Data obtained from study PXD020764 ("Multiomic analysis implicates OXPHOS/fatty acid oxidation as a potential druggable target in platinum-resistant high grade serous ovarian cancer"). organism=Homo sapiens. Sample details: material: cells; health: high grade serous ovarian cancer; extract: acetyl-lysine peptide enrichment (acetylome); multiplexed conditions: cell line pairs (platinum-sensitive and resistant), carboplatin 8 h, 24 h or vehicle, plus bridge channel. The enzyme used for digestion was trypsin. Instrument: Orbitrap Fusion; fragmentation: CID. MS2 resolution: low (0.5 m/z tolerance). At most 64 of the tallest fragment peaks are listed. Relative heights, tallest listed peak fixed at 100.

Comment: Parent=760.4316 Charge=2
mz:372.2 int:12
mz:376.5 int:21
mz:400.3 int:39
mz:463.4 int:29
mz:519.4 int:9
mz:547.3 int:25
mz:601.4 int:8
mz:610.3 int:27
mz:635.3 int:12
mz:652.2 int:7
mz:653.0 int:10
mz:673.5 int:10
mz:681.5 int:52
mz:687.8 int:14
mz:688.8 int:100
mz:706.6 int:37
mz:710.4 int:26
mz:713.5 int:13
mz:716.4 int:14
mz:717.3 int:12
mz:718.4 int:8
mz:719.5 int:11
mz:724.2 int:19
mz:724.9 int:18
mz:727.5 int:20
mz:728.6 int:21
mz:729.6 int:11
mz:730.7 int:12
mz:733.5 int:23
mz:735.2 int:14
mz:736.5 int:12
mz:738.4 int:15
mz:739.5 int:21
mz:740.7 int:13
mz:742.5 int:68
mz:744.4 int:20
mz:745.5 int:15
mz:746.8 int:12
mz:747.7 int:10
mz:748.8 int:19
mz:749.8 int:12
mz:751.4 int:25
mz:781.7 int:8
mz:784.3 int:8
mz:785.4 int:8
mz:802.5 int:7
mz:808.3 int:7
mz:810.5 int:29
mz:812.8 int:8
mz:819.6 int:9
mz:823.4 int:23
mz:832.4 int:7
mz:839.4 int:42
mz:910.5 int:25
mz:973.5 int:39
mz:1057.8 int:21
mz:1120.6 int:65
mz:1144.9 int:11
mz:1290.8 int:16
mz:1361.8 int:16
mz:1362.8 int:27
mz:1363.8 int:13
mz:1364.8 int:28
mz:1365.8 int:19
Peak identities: 1120.6 = y7; 681.5 = y4; 839.4 = b4; 973.5 = y6; 400.3 = b1; 463.4 = y2; 810.5 = y5; 610.3 = y3; 710.4 = b3; 751.4 = precursor-H2O²⁺; 910.5 = b5; 547.3 = b2; 376.5 = y1; 372.2 = a1; 519.4 = a2
Best match: [+229.1629]-K[+42.0106]FYEAFSK[+229.1629] - almost certain
Mods: a TMT 6/10/11-plex tag on the N-terminus, acetylation on K1 and a TMT 6/10/11-plex tag on K8; Molecular formula: C68[13C]8H112N12[15N]2O18; Theoretical neutral mass: 1518.8488 Da; Precursor error: -0.1 ppm; Matched intensity: 36%; Backbone bonds with an ion: 7 of 7; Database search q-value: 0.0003; Neutral mass: 1518.849 Da